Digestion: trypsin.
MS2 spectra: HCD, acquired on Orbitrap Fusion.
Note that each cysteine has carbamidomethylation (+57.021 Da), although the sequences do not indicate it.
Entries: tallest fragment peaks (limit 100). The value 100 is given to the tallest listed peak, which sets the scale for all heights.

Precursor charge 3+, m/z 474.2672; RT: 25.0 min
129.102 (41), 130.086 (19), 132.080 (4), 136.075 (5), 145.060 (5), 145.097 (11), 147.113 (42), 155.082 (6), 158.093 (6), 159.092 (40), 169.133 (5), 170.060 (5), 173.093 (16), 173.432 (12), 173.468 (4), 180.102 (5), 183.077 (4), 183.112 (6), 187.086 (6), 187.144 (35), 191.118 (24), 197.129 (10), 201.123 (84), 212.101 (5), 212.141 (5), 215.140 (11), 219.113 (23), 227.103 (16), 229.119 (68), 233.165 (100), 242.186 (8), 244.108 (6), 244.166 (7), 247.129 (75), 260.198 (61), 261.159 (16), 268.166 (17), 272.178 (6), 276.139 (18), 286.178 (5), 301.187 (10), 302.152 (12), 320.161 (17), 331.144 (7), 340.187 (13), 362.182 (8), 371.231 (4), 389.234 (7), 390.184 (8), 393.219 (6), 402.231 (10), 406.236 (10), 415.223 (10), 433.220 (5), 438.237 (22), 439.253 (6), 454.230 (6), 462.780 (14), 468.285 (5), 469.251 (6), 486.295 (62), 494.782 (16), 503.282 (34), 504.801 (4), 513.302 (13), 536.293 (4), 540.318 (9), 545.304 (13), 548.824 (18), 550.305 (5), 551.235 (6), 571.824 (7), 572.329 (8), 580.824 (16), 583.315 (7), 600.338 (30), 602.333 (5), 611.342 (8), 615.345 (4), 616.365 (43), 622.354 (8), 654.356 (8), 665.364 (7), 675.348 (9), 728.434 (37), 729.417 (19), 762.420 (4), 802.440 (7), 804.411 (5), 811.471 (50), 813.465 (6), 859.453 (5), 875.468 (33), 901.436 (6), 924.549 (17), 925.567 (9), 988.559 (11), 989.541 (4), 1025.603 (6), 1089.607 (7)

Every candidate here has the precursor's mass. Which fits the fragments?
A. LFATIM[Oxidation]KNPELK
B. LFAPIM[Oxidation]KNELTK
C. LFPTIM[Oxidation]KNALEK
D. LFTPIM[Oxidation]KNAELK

A, sequence LFATIM[Oxidation]KNPELK.

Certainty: very strong, 99%
Assigned peaks:
- 129.102: y1-H2O
- 130.086: y1-NH3
- 147.113: y1
- 233.165: a2
- 242.186: y2-H2O
- 260.198: y2
- 261.159: b2
- 268.166: int(ATI-H2O)
- 286.178: int(ATI)
- 302.152: int(FAT-H2O)
- 320.161: int(FAT)
- 340.187: int(PEL)
- 371.231: y3-H2O
- 389.234: y3
- 390.184: int(M[Oxidation]KN)
- 402.231: b7-H2O^2+
- 406.236: y7-CH4SO^2+
- 438.237: y7^2+
- 454.230: int(NPEL)
- 462.780: y8-CH4SO^2+
- 468.285: y4-H2O
- 486.295: y4
- 494.782: y8^2+
- 513.302: y9-CH4SO^2+
- 536.293: y9-H2O^2+
- 545.304: y9^2+
- 548.824: y10-CH4SO^2+
- 571.824: y10-H2O^2+
- 572.329: y10-H2O^2+ isotope
- 580.824: y10^2+
- 583.315: y5-NH3
- 600.338: y5
- 622.354: y11-CH4SO^2+
- 654.356: y11^2+
- 675.348: b6-H2O
- 728.434: y6
- 811.471: y7-CH4SO
- 875.468: y7
- 924.549: y8-CH4SO
- 988.559: y8
- 1025.603: y9-CH4SO
- 1089.607: y9
Probable second peptide in the scan: SGWITTGPK (2+), giving b2 145.060, y2 244.166, y3 301.187, b3 331.144, y5 503.282, y6 616.365